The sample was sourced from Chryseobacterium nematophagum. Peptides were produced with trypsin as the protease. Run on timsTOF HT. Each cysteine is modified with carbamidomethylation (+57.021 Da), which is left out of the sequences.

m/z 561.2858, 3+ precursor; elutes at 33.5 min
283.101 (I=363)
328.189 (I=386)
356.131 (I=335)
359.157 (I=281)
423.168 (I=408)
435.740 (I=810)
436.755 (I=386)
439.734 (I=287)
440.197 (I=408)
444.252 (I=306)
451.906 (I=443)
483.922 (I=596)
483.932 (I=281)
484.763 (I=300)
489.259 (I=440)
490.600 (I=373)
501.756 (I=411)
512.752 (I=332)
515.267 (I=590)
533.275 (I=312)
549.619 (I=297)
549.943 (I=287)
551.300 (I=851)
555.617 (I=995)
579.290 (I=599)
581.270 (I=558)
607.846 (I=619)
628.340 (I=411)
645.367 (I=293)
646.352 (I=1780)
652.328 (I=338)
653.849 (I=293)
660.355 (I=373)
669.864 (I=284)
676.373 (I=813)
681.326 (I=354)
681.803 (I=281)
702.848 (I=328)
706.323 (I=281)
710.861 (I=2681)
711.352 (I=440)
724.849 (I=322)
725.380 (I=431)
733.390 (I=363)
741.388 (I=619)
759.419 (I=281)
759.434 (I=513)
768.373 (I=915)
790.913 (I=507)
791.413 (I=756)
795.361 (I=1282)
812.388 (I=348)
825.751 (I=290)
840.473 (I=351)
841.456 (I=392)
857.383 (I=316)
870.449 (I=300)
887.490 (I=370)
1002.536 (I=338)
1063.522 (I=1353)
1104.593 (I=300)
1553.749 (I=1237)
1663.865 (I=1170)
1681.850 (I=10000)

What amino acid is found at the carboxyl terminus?
Lysine, written K.

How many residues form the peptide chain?
14 residues long.

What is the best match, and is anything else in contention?
TDNHIVDQLIRDDK
Estimated probability: 99%

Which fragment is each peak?
533.275 (y4); 646.352 (y5); 759.434 (y6); 887.490 (y7); 444.252 (y7^2+); 1002.536 (y8); 501.756 (y8^2+); 551.300 (y9^2+); 607.846 (y10^2+); 676.373 (y11^2+); 733.390 (y12^2+); 790.913 (y13^2+); 581.270 (b5); 795.361 (b7); 710.861 (b12^2+); 768.373 (b13^2+); 359.157 (y3-H2O); 515.267 (y4-H2O); 628.340 (y5-H2O); 435.740 (y7-NH3^2+); 555.617 (parent-NH3^3+); 1681.850 (parent); 328.189 (int(IVD)); 791.413 (y13^2+ isotope)

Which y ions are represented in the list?
y4, y5, y6, y7, y8, y9, y10, y11, y12 and y13.

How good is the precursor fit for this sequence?
Computed m/z 561.2883, giving -4.5 ppm error.

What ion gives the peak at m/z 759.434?
For m/z 759.434, the assignment is y6: the last 6 residues (LIRDDK), charge 1+.